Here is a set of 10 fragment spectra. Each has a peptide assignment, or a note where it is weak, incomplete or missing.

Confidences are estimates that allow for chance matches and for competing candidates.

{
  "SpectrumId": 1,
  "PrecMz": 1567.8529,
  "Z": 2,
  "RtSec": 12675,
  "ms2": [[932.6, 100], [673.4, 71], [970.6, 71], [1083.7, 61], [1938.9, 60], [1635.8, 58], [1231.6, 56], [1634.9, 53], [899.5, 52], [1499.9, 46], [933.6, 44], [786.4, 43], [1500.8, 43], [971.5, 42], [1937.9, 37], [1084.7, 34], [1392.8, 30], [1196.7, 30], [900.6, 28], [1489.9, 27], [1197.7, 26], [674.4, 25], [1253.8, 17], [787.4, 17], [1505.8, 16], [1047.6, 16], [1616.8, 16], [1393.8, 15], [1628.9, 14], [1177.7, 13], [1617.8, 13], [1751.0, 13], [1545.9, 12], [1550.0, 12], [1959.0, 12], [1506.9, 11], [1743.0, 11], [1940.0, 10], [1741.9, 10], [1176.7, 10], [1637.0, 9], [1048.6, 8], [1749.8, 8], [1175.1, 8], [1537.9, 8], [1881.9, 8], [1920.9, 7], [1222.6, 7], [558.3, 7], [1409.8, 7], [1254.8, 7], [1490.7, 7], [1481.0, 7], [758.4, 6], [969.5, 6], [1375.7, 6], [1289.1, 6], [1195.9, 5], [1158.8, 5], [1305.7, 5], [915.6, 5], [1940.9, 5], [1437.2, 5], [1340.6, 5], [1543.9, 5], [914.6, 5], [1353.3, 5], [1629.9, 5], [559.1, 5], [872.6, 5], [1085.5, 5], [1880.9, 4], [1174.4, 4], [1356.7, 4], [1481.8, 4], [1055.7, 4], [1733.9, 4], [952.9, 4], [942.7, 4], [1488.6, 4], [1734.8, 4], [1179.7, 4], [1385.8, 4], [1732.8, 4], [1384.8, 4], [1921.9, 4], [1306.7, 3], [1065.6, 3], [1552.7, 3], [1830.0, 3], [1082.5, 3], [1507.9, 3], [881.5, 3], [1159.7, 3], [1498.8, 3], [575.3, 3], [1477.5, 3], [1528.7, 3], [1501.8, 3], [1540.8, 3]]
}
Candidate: none found

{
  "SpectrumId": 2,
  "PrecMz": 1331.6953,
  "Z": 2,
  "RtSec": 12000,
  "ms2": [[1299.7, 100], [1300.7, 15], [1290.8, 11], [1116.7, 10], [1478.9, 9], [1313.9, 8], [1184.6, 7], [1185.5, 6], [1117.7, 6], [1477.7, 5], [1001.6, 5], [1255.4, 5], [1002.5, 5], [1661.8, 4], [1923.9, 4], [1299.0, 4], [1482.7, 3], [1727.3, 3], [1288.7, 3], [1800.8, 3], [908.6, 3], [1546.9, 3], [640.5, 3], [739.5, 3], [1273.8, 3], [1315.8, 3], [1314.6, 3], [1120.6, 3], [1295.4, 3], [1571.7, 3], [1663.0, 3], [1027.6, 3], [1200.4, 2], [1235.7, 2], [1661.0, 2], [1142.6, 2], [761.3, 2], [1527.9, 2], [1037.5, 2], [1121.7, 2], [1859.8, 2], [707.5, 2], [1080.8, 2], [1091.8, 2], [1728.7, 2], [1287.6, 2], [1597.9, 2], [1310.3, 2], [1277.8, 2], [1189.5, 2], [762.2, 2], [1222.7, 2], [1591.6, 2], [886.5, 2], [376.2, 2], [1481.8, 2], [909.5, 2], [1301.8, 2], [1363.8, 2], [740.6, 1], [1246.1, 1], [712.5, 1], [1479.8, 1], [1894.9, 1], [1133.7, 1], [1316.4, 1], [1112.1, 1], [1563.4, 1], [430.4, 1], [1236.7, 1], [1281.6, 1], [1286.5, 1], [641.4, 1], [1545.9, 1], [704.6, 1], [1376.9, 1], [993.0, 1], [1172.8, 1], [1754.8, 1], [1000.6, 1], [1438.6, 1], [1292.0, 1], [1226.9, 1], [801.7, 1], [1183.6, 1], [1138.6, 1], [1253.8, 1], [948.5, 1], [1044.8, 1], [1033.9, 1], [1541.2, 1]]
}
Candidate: [TMT6plex]-SLPIVFDDFVDM[Oxidation]EFGTGAVK[TMT6plex] at M+1
ID confidence: secure
PTMs: a TMT 6/10/11-plex tag on the N-terminus, oxidation on M12 and a TMT 6/10/11-plex tag on K20
Peak assignments:
640.5,b4
641.4,b4 isotope
739.5,b5
740.6,b5 isotope
908.6,y7
909.5,y7 isotope
1001.6,b7
1116.7,b8
1117.7,b8 isotope
1184.6,y9
1185.5,y9 isotope
1235.7,a9
1299.7,y10
1300.7,y10 isotope
1477.7,b11

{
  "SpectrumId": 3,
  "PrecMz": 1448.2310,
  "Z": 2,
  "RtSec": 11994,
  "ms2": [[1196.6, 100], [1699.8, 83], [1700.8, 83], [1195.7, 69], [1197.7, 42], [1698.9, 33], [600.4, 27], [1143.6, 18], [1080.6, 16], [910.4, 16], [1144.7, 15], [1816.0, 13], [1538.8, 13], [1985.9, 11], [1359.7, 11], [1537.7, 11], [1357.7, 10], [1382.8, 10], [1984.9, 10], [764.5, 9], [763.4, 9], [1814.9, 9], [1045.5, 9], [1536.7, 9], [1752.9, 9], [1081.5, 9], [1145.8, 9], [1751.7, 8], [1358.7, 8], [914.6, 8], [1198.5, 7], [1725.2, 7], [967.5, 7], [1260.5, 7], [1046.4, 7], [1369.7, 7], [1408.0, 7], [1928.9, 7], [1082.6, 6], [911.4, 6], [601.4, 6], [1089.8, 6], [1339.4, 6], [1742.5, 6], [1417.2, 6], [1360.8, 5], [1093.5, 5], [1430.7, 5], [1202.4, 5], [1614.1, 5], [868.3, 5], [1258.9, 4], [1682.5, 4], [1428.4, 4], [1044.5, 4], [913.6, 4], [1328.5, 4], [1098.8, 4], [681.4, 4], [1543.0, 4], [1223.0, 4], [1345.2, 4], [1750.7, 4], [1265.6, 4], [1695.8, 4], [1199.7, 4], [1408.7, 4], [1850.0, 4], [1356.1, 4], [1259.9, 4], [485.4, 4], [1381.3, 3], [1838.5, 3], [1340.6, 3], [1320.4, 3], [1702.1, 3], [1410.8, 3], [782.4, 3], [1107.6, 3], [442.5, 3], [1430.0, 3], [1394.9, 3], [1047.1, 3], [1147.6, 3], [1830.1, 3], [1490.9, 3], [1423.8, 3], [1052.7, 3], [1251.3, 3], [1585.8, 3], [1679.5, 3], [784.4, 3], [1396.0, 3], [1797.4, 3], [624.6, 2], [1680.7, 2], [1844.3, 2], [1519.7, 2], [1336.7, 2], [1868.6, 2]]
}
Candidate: [TMT6plex]-GVVDYFGLDPEDVDVMMGTFTK[TMT6plex] at M+2
ID confidence: secure
PTMs: a TMT 6/10/11-plex tag on the N-terminus and a TMT 6/10/11-plex tag on K22
Peak assignments:
485.4,b3
600.4,b4
601.4,b4 isotope
763.4,b5
764.5,y5-H2O
782.4,y5
910.4,b6
911.4,b6 isotope
913.6,y6
967.5,b7
1044.5,y7
1052.7,a8
1080.6,b8
1081.5,b8 isotope
1143.6,y8
1144.7,y8 isotope
1147.6,y18^2+
1195.7,b9
1357.7,y10
1358.7,y10 isotope
1536.7,b12
1537.7,b12 isotope
1680.7,y13-H2O
1698.9,y13
1850.0,b15

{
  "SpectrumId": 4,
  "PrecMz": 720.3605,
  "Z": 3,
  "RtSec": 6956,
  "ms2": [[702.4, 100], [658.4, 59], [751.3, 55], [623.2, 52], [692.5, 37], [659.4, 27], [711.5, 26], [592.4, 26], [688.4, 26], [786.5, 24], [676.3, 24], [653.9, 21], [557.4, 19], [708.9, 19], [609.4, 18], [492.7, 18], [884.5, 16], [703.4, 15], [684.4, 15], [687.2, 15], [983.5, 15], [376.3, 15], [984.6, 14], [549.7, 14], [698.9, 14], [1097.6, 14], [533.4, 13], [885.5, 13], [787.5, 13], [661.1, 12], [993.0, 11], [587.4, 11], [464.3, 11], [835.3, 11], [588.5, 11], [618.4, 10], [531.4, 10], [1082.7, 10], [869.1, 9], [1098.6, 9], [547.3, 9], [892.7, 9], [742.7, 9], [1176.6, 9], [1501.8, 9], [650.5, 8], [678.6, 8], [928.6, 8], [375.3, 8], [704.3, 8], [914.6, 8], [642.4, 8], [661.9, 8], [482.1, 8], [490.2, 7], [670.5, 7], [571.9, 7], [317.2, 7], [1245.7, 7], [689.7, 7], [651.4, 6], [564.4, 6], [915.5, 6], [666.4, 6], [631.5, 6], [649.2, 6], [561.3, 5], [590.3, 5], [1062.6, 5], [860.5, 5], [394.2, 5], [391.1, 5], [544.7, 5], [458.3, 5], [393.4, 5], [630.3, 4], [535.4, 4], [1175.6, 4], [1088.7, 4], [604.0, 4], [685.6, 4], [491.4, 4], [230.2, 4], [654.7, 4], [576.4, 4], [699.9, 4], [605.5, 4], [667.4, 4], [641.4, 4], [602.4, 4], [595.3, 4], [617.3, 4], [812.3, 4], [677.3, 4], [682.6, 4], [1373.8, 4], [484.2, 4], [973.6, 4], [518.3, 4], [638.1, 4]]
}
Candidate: [TMT6plex]-SLGYAYVN[Deamidated]FQQPADAER
ID confidence: uncertain
Competing matches: [TMT6plex]-SLGYAYVNFQ[Deamidated]QPADAER (outside chance); [TMT6plex]-SLGYAYVNFQQ[Deamidated]PADAER (outside chance)
Positional isomers that this scan does not fully resolve.
Peak assignments under the best match:
317.2,b1
375.3,y3
490.2,y4
531.4,y9^2+
549.7,b8^2+
561.3,y5
623.2,b9^2+
650.5,b4
658.4,y6
659.4,y6 isotope
678.6,b10-H2O^2+
742.7,b11-H2O^2+
751.3,b11^2+
786.5,y7
787.5,y7 isotope
835.3,b13^2+
884.5,b6
914.6,y8
928.6,b15^2+
983.5,b7
993.0,b16^2+
1176.6,y10
1245.7,b9
1373.8,b10
1501.8,b11

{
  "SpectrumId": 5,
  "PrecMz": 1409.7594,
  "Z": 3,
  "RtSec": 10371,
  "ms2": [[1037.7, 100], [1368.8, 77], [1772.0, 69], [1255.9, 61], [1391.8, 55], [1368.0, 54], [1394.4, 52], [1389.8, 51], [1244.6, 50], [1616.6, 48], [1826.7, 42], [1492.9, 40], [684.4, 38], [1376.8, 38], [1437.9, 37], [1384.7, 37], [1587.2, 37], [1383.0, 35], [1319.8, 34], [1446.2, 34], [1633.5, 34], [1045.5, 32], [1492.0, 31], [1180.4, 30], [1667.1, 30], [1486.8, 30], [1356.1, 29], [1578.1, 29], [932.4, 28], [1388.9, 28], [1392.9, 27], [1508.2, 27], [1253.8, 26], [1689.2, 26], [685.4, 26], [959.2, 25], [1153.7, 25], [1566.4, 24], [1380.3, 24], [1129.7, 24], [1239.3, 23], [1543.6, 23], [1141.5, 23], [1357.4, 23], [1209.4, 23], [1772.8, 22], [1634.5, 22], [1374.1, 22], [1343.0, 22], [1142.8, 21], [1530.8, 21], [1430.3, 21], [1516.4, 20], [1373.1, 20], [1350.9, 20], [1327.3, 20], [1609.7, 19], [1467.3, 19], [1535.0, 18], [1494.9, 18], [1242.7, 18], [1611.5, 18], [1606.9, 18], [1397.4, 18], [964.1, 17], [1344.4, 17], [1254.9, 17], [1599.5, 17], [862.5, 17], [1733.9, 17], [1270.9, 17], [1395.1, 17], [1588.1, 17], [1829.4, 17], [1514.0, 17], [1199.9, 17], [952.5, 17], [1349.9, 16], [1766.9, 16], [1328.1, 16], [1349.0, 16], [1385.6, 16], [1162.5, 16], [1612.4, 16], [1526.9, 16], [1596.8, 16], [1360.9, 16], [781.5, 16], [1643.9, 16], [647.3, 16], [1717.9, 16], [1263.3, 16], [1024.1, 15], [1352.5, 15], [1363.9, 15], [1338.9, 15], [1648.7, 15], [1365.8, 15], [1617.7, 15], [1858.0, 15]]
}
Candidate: [TMT6plex]-GLLGNPIC[Carbamidomethyl]SPEYWK[TMT6plex]PSTFGGDVGFNLVNTASLK[TMT6plex] at M+1
ID confidence: secure
PTMs: a TMT 6/10/11-plex tag on the N-terminus, carbamidomethylation on C8, a TMT 6/10/11-plex tag on K14 and a TMT 6/10/11-plex tag on K33
Peak assignments:
647.3,y4
684.4,b5
781.5,b6
862.5,y6
1037.7,b14^2+ or b8-NH3
1129.7,b16^2+
1180.4,b17^2+
1253.8,b18^2+
1255.9,y20^2+
1349.0,y21^2+
1368.0,b11 or b21^2+
1430.3,y22^2+
1446.2,b23^2+
1492.0,y12
1494.9,y23^2+
1530.8,b12
1543.6,y24^2+
1587.2,y25^2+
1606.9,y13
1633.5,b26^2+
1667.1,y26^2+
1772.0,y28^2+
1829.4,y29^2+

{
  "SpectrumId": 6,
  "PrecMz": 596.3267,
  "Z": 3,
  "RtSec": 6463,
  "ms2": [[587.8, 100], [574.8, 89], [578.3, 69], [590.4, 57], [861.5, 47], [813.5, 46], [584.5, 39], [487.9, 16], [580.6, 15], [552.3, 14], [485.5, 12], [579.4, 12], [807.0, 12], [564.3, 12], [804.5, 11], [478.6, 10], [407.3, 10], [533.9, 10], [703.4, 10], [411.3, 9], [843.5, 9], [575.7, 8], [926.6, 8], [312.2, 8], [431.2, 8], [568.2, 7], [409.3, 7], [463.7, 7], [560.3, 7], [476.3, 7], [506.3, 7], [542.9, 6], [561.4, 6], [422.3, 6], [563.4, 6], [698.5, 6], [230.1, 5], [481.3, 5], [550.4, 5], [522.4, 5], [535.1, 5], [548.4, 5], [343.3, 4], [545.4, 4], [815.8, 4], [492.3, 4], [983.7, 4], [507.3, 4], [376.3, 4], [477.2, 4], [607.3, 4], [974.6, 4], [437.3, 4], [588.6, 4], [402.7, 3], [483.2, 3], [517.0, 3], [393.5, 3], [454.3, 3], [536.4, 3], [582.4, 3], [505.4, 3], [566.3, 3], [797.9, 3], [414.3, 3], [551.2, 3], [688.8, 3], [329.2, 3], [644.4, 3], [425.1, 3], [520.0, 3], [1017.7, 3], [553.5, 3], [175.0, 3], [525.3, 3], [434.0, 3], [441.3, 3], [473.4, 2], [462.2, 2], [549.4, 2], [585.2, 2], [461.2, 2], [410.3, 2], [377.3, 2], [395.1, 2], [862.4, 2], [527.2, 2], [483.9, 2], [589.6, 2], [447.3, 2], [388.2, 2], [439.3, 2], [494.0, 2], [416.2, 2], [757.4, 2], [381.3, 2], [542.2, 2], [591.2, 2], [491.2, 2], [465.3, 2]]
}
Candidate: [TMT6plex]-AIAVNDLGTEYVHR
ID confidence: secure
PTMs: a TMT 6/10/11-plex tag on the N-terminus | Error: +0.4 ppm
Peak assignments:
312.2,y2
407.3,b6^2+
411.3,y3
414.3,b2
431.2,y7^2+
485.5,b3
487.9,y8^2+
533.9,b9-H2O^2+
584.5,b4
590.4,prec-H2O^3+
698.5,b5
703.4,y5
804.5,y6
807.0,b13^2+
813.5,b6
843.5,y7-H2O
861.5,y7
862.4,y7 isotope
926.6,b7
974.6,y8
983.7,b8

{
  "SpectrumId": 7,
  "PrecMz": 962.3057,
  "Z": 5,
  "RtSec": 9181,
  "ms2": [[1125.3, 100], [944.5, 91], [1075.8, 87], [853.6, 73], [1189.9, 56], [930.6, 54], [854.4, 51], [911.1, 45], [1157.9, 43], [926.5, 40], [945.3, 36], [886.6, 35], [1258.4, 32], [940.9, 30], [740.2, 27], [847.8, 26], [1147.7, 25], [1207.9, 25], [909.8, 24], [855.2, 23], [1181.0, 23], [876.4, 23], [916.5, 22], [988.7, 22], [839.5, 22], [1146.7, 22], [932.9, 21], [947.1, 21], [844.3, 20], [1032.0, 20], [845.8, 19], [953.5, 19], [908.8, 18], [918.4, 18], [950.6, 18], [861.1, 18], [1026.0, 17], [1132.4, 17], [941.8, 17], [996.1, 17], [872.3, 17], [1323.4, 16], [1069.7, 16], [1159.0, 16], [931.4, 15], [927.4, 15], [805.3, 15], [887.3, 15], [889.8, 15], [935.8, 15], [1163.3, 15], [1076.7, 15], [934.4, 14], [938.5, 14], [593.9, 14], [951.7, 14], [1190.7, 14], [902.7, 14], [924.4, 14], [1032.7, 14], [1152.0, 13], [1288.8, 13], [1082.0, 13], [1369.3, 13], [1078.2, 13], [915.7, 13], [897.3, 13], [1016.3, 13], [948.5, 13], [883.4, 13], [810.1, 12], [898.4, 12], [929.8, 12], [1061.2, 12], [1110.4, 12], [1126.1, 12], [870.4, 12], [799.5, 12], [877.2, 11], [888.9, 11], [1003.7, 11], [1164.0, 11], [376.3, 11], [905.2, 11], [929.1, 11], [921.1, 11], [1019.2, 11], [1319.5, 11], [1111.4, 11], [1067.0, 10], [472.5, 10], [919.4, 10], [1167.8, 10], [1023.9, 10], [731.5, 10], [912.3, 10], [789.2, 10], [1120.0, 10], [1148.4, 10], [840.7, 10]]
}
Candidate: [TMT6plex]-K[TMT6plex]DIENQYETQITQIEHEVSSSGQEVQSSAK[TMT6plex]EVTQLR at M+1
ID confidence: probable
PTMs: a TMT 6/10/11-plex tag on the N-terminus, a TMT 6/10/11-plex tag on K1 and a TMT 6/10/11-plex tag on K30
Peak assignments:
593.9,b6^2+
886.6,b18^3+
911.1,b11^2+
926.5,b4-H2O
927.4,b4-H2O isotope
944.5,b4
945.3,b4 isotope
1075.8,y18^2+
1125.3,y19^2+
1146.7,b15^2+
1189.9,y20^2+
1258.4,y21^2+

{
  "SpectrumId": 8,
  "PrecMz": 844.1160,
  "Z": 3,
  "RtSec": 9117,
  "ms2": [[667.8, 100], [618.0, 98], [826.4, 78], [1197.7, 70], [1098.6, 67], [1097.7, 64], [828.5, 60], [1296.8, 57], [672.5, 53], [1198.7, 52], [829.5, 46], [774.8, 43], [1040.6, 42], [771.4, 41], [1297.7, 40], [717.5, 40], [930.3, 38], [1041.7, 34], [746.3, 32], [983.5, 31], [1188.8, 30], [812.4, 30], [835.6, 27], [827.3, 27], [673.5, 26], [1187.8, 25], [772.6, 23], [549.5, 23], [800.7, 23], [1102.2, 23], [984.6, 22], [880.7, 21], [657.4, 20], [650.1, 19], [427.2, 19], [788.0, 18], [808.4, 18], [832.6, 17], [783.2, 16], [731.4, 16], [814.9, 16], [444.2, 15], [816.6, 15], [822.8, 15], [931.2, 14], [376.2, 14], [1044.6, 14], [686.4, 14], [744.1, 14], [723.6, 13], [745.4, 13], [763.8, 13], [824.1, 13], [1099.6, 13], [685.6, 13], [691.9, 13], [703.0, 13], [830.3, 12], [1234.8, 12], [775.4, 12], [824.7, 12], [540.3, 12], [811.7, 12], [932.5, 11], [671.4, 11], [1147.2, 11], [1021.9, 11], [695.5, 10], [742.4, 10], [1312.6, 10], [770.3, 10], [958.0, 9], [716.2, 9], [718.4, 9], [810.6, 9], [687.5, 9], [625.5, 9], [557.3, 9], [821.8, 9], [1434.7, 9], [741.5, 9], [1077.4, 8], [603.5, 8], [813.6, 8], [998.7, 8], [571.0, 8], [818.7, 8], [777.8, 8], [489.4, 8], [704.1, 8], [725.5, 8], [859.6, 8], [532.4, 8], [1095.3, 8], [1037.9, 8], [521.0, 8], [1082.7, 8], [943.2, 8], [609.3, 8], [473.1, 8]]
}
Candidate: [TMT6plex]-VDIDVPDVDVHGPDWH[Oxidation]LK[TMT6plex]
ID confidence: outside chance
Competing matches: [TMT6plex]-VDIDVPDVDVHGPDW[Oxidation]HLK[TMT6plex] (outside chance)
Positional isomers that this scan does not fully resolve.
Peak assignments under the best match:
376.2,y1
444.2,b2
489.4,y2
521.0,y6^2+
557.3,b3
618.0,y8^2+
625.5,y3-NH3
667.8,y9^2+
672.5,b4
673.5,b4 isotope
717.5,b11^2+
746.3,b12^2+
771.4,b5
772.6,b5 isotope
774.8,y11^2+
810.6,y4-H2O
828.5,y4
880.7,y13^2+
930.3,y14^2+
983.5,b7
984.6,b7 isotope
1021.9,b16^2+
1040.6,y6
1041.7,y6 isotope
1082.7,b8
1097.7,y7
1197.7,b9
1198.7,b9 isotope
1234.8,y8
1296.8,b10
1297.7,b10 isotope

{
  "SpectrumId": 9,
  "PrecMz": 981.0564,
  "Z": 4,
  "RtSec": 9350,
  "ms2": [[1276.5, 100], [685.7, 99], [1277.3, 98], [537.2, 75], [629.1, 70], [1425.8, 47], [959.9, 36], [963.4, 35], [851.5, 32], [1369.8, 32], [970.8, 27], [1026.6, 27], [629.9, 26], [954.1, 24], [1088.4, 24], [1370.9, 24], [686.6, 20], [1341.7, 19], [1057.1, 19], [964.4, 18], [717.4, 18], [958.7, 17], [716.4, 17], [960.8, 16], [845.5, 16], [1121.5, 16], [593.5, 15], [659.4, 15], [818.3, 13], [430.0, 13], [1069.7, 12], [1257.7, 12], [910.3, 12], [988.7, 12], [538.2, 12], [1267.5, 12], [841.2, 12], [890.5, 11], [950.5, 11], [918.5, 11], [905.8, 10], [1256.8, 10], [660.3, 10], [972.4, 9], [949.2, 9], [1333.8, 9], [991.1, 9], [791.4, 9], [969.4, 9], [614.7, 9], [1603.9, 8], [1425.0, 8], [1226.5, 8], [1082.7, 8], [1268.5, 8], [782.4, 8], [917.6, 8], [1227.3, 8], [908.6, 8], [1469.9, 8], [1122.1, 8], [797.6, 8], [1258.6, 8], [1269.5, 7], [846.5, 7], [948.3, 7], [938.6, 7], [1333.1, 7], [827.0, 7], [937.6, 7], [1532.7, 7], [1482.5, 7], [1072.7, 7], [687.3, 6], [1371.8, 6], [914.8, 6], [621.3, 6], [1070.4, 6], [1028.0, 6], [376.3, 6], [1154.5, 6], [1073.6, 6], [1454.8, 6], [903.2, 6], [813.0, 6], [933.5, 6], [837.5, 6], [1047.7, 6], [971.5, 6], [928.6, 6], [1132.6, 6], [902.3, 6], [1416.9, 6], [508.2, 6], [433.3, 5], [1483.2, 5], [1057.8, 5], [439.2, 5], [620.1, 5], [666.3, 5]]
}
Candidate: [TMT6plex]-VK[TMT6plex]GDVDLALPNVEGDLK[TMT6plex]GPEIDIEGPEGK[TMT6plex] at M+1
ID confidence: probable
PTMs: a TMT 6/10/11-plex tag on the N-terminus, a TMT 6/10/11-plex tag on K2, a TMT 6/10/11-plex tag on K17 and a TMT 6/10/11-plex tag on K29
Peak assignments:
376.3,y1
430.0,b4^2+
433.3,y2
537.2,b6^2+ or y8^2+
593.5,b7^2+
629.1,b8^2+
659.4,y4
685.7,b9^2+ or y15^3+
716.4,y5
845.5,y6
846.5,y6 isotope
851.5,y20^3+
933.5,b14^2+
958.7,y7
970.8,y14^2+
988.7,y24^3+ or b22^3+
991.1,b15^2+
1028.0,y15^2+
1072.7,b6
1121.5,y17^2+
1226.5,b17^2+
1256.8,b8
1276.5,y20^2+
1369.8,b9
1370.9,b9 isotope
1425.0,y23^2+
1469.9,y12

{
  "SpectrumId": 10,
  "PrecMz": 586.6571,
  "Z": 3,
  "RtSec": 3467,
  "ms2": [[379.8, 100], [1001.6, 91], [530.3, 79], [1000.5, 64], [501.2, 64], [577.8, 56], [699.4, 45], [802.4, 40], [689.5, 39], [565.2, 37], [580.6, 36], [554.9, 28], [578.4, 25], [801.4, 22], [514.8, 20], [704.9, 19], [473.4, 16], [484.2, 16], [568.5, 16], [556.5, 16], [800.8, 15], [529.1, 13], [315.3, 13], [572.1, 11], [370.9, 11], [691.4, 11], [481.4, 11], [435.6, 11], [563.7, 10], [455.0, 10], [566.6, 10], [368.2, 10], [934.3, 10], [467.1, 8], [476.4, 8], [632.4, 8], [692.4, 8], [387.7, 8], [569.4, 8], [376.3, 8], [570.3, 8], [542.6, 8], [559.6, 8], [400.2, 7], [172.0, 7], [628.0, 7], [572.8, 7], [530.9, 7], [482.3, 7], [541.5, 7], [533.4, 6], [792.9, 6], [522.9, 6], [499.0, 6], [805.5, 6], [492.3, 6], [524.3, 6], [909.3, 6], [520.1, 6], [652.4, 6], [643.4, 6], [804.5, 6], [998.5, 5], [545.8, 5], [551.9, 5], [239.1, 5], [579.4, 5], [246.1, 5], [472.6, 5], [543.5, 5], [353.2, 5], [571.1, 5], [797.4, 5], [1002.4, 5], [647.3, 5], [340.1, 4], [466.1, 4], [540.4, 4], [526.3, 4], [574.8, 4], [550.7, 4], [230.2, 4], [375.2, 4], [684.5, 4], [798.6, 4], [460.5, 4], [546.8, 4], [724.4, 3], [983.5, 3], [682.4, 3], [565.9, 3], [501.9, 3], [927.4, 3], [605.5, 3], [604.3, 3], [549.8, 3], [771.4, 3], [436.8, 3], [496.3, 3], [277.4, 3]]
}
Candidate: K[TMT6plex]PEDWDERPK[TMT6plex]
ID confidence: favoured
Peak assignments:
315.3,y3^2+
376.3,y1
379.8,y4^2+
435.6,y8^3+
473.4,y2
501.2,b6^2+
530.3,y6^2+
556.5,a3 or b7-H2O^2+
565.2,b7^2+
580.6,prec-H2O^3+
652.4,y8^2+
699.4,b4
1000.5,b6

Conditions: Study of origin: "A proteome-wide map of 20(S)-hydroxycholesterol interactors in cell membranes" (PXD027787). Sample: Mus musculus. Recorded for this sample: strain: NIH3T3; material: cell lysate; extract: biotinylated 20(S)-hydroxycholesterol probe pulldown; method: TMT6plex labelling, real-time search. Digestion of the proteins employed trypsin. Fragmentation by CID. MS2 resolution: low (0.5 m/z tolerance).